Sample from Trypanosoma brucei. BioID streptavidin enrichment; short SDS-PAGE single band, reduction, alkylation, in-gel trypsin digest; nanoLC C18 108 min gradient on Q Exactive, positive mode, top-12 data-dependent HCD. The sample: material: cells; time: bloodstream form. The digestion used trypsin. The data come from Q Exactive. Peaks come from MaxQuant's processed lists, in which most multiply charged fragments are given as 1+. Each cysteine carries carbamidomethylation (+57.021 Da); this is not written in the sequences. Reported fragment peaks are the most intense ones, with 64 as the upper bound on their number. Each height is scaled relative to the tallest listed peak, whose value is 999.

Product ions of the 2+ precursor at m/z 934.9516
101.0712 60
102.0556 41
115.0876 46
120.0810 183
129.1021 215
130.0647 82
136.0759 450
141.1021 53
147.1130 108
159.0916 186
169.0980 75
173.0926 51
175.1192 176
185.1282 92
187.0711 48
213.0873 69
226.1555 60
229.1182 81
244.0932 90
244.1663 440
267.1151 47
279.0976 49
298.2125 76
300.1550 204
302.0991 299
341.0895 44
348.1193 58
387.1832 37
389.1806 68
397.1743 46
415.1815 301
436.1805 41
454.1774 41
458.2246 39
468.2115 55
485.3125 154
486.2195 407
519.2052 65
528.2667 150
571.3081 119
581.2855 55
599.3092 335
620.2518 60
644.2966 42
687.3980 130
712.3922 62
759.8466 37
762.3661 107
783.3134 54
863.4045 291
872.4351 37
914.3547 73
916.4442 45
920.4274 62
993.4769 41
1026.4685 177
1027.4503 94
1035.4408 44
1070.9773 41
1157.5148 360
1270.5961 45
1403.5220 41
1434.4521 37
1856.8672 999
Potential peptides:
- ADDLALIMYTSGTTGDPK | 99%
Modifications: none
Elemental formula: C80H129N19O30S
Calculated mass: 1867.8873 Da
Precursor error: +0.7 ppm
Explained intensity: 56%
Bonds covered: 11 of 17
Residues the ladder does not order: A1-D2, S11-D16
Fragment matches:
101.0712 60 unknown
102.0556 41 unknown
115.0876 46 unknown
120.0810 183 unknown
129.1021 215 y1-H2O+
130.0647 82 unknown
136.0759 450 immonium Y
141.1021 53 unknown
147.1130 108 y1+
159.0916 186 unknown
169.0980 75 unknown
173.0926 51 unknown
175.1192 176 unknown
185.1282 92 internal LA
187.0711 48 b2+
213.0873 69 internal DP
226.1555 60 y2-H2O+
229.1182 81 internal DL
244.0932 90 unknown
244.1663 440 y2+
267.1151 47 unknown
279.0976 49 unknown
298.2125 76 internal LAL
300.1550 204 internal DLA
302.0991 299 b3+
341.0895 44 unknown
348.1193 58 unknown
387.1832 37 unknown
389.1806 68 unknown
397.1743 46 b4-H2O+
415.1815 301 b4+
436.1805 41 unknown
454.1774 41 unknown
458.2246 39 a5+
468.2115 55 b5-H2O+
485.3125 154 unknown
486.2195 407 b5+
519.2052 65 unknown
528.2667 150 unknown
571.3081 119 a6+
581.2855 55 b6-H2O+
599.3092 335 b6+
620.2518 60 unknown
644.2966 42 unknown
687.3980 130 unknown
712.3922 62 b7+
759.8466 37 unknown
762.3661 107 y8+
783.3134 54 unknown
863.4045 291 y9+
872.4351 37 unknown
914.3547 73 unknown
916.4442 45 unknown
920.4274 62 unknown
993.4769 41 unknown
1026.4685 177 y10+
1027.4503 94 unknown
1035.4408 44 unknown
1070.9773 41 unknown
1157.5148 360 y11+
1270.5961 45 y12+
1403.5220 41 unknown
1434.4521 37 unknown
1856.8672 999 unknown